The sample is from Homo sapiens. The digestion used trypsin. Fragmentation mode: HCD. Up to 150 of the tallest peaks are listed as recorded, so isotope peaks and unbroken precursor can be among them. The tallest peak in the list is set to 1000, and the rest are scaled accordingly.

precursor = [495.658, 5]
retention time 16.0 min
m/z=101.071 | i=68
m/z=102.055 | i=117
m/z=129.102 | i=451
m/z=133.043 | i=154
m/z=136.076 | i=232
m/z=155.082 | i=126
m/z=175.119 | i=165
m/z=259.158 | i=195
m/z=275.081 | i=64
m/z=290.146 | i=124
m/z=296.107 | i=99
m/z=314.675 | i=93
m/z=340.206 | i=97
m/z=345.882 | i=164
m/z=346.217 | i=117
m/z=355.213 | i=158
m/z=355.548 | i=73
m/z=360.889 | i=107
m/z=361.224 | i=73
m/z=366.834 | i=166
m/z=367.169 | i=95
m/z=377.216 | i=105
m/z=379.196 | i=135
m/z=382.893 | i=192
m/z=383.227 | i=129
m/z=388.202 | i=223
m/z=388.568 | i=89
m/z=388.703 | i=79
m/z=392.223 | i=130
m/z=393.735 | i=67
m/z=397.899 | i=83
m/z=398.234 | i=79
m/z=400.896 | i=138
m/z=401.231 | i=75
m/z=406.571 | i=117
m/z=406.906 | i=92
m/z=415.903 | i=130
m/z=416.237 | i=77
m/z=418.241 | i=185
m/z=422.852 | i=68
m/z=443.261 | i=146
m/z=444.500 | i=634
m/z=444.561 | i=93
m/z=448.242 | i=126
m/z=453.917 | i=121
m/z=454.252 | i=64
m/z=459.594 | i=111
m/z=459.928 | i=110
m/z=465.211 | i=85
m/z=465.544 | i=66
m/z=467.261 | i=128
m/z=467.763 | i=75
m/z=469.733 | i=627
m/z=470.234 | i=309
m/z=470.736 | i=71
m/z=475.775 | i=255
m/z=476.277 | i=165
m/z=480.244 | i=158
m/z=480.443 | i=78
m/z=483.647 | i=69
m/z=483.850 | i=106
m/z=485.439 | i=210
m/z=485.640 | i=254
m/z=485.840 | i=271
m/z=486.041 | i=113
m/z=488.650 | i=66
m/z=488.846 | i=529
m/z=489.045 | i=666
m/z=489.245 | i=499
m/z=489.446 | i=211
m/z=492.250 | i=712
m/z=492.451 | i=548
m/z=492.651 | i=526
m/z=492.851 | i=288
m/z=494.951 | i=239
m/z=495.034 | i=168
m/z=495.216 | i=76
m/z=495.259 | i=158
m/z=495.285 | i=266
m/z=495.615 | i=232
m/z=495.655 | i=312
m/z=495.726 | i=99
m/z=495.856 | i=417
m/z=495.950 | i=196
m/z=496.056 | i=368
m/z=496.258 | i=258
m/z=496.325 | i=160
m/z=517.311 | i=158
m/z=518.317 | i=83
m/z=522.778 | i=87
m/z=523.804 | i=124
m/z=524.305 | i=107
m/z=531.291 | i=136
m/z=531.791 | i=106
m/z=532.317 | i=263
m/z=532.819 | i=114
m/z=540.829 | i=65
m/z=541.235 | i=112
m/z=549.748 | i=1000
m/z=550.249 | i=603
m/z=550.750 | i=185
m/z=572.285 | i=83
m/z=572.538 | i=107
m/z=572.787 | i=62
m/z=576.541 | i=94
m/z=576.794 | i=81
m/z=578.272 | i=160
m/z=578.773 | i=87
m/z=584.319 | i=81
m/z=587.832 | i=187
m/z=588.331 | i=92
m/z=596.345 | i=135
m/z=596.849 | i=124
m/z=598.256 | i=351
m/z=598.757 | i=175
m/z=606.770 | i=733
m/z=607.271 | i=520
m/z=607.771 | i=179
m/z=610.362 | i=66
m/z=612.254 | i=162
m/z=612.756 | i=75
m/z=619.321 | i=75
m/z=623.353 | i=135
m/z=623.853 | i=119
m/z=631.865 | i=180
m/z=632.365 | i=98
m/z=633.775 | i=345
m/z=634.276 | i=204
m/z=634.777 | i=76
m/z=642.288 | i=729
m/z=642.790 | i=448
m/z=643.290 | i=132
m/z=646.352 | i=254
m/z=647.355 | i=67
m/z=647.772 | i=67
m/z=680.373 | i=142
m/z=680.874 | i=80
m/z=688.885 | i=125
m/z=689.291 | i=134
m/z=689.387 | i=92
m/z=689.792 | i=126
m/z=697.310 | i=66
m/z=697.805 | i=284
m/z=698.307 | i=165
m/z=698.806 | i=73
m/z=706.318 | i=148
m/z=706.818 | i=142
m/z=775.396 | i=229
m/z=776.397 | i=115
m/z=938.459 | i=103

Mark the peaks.
y1 +R 175.119, y2 +D 290.146, y3 +K 418.241, y4 +V 517.311, y4++ 259.158, y5 +E 646.352, y6 +E 775.396, y6++ 388.202, y7 +Y 938.459, y7++ 469.733, y8++ +C[Carbamidomethyl] 549.748, y8+++ 366.834, y9++ +N 606.770, y10++ +A 642.288, y11++ +Q 706.318, b4 443.261, b8++ 475.775, b9++ +L 532.317, b9+++ 355.213, b10++ +Q 596.345, b10+++ 397.899, b11++ +A 631.865, b12++ +N 688.885, b12+++ 459.594, y5-H2O++ 314.675, y6-H2O++ 379.196, y8-NH3++ 541.235, y9-NH3++ 598.256, y10-NH3++ 633.775, y11-H2O++ 697.310, y11-NH3++ 697.805, b8-NH3++ 467.261, b9-NH3++ 523.804, b10-NH3++ 587.832, b11-NH3++ 623.353, b12-NH3++ 680.373, parent-NH3^5 492.250, parent^5 495.655, parent++++ 619.321, int(NC[Carbamidomethyl]) 275.081, Imm-Q 101.071, Imm-E 102.055, Imm-C(cam) 133.043, Imm-Y 136.076, b9+++ iso1 355.548, y8+++ iso1 367.169, y6++ iso1 388.703, b10+++ iso1 398.234, b12+++ iso1 459.928, b8-NH3++ iso1 467.763, y7++ iso1 470.234, y7++ iso2 470.736, b8++ iso1 476.277, parent-NH3^5 iso1 492.451, parent-NH3^5 iso2 492.651, parent-NH3^5 iso3 492.851, parent^5 iso1 495.856, parent^5 iso2 496.056, parent^5 iso3 496.258, y4 iso1 518.317, b9-NH3++ iso1 524.305, b9++ iso1 532.819, y8++ iso1 550.249, y8++ iso2 550.750, b10-NH3++ iso1 588.331, b10++ iso1 596.849, y9-NH3++ iso1 598.757, y9++ iso1 607.271, y9++ iso2 607.771, b11-NH3++ iso1 623.853, b11++ iso1 632.365, y10-NH3++ iso1 634.276, y10-NH3++ iso2 634.777, y10++ iso1 642.790, y10++ iso2 643.290, y5 iso1 647.355, b12-NH3++ iso1 680.874, b12++ iso1 689.387, y11-NH3++ iso1 698.307, y11-NH3++ iso2 698.806, y11++ iso1 706.818, y6 iso1 776.397

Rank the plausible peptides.
[Carbamyl]-KLTGIKHELQANC[Carbamidomethyl]YEEVKDR
Probability: 0.99
Also possible: none

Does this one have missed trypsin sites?
3, namely after K1, K6 and K18.

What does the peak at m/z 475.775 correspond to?
Peak at m/z 475.775, assigned b8++: the first 8 residues (KLTGIKHE), charge 2+.

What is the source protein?
Cofilin-1 (CFL1, P23528), residues 127 to 146.

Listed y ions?
y1, y2, y3, y4, y5, y6, y7, y8, y9, y10 and y11.